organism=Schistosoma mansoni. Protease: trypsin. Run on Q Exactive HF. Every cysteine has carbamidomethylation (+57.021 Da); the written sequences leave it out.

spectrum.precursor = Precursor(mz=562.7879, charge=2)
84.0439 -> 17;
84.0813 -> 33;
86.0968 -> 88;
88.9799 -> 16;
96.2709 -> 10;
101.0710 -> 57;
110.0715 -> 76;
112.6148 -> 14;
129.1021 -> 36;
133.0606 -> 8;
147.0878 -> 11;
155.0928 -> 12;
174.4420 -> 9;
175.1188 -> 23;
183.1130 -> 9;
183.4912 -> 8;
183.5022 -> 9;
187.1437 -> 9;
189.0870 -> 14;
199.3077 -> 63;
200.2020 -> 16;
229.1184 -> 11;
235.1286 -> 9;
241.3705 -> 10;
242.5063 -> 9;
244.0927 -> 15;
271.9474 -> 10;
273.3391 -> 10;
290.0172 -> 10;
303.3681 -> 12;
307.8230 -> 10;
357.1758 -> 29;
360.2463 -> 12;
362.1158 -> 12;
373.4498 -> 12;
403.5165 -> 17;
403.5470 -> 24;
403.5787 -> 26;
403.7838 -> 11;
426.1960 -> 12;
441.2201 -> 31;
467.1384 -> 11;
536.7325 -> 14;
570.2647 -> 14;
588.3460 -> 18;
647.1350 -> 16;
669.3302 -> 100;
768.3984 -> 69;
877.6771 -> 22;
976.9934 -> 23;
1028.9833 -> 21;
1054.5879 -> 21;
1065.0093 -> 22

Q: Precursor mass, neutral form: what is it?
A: With 1.00728 as the proton mass, (m/z − 1.00728) × 2 = 1123.561 Da.

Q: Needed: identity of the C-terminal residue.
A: Arginine (R).

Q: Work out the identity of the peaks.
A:
175.1188 y1
441.2201 y3
570.2647 y4
669.3302 y5
768.3984 y6
229.1184 b2
357.1758 b3
84.0439 immonium E-H2O
86.0968 immonium L/I
101.0710 immonium Q
110.0715 immonium H

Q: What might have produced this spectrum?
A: IDQVVEHER [very strong]